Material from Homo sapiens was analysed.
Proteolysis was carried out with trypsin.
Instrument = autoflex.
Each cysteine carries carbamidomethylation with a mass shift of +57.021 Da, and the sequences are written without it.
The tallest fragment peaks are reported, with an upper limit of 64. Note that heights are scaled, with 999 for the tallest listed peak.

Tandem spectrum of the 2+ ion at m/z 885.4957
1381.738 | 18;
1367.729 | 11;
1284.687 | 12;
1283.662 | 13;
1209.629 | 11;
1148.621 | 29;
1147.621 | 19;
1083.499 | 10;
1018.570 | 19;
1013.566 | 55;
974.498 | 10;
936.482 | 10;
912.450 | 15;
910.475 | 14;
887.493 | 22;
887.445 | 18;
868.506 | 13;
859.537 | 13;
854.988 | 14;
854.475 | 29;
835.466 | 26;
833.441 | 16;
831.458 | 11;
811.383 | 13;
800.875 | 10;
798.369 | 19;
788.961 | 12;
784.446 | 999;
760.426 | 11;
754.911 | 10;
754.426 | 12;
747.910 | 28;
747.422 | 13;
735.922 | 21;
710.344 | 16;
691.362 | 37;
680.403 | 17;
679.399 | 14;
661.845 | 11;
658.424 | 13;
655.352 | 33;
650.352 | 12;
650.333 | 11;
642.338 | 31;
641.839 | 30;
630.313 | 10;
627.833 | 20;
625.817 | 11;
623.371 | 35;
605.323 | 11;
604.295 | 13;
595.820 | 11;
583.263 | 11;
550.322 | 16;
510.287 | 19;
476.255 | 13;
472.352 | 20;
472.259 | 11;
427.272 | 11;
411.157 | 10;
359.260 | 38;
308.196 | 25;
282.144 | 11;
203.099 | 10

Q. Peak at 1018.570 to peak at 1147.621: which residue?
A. The gap is 129.051, which matches glutamate (E), residue mass 129.043.

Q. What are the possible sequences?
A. TTPPLLECVTWIVLK (prob. 0.99)

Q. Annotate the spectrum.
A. b2 = 203.099 | b3-H2O = 282.144 | PPL internal = 308.196 | y3 = 359.260 | y4 = 472.352 | b5 = 510.287 | PPLLE internal = 550.322 | b6 = 623.371 | y5 = 658.424 | y12 2+ = 735.922 | y13 2+ = 784.446 | b8 = 912.450 | y8 = 1018.570 | y9 = 1147.621

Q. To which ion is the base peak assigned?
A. m/z 784.446 = y13 2+; the last 13 residues (PPLLECVTWIVLK), charge 2+.

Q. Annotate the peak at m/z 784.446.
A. The identity of the m/z 784.446 peak is y13 2+: the last 13 residues (PPLLECVTWIVLK), charge 2+.

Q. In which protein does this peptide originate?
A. Carbonic anhydrase 2 (CA2, P00918), residues 198 to 212.